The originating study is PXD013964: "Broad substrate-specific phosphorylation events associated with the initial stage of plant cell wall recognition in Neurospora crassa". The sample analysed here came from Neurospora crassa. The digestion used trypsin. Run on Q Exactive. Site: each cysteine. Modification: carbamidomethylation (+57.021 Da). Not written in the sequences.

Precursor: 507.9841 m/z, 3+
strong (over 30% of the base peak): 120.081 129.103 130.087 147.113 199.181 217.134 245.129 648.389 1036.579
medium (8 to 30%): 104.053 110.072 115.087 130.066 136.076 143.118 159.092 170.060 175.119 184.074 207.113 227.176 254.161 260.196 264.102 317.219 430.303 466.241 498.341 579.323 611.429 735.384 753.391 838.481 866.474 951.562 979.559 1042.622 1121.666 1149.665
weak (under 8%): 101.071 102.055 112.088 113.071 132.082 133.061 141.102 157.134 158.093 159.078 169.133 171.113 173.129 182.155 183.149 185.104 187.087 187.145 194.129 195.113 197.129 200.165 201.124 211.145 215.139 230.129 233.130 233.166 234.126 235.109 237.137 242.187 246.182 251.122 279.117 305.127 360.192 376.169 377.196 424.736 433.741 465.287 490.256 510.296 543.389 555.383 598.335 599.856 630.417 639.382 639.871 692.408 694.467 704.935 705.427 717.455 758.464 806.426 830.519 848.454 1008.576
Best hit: ILPRPDLSSLLGIK
Certainty: 0.99
PTMs: none
Molecular formula: C70H124N18O19
Error: +1.0 ppm
Share of listed intensity explained: 40%
Bond coverage: 12 of 13
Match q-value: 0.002
From protein: Uncharacterized protein (NCU01347, Q1K7T1)
Location: 49-62
Order not fixed by the main ion series: P5-D6
Peaks accounted for: 199.181 is a2, 648.389 is y12++, 147.113 is y1, 129.103 is y1-H2O, 130.087 is y1-NH3, 317.219 is y3, 466.241 is internal-PRPD, 227.176 is b2, 979.559 is b9, 1042.622 is y10, 430.303 is y4, 951.562 is a9, 260.196 is y2, 579.323 is internal-PRPDL, 704.935 is y13++, 830.519 is y8, 630.417 is y6, 639.871 is y12-NH3++, 692.408 is b6, 543.389 is y5, 639.382 is y12-H2O++, 717.455 is y7, 242.187 is y2-H2O, 112.088 is immonium R-NH3, 599.856 is y11++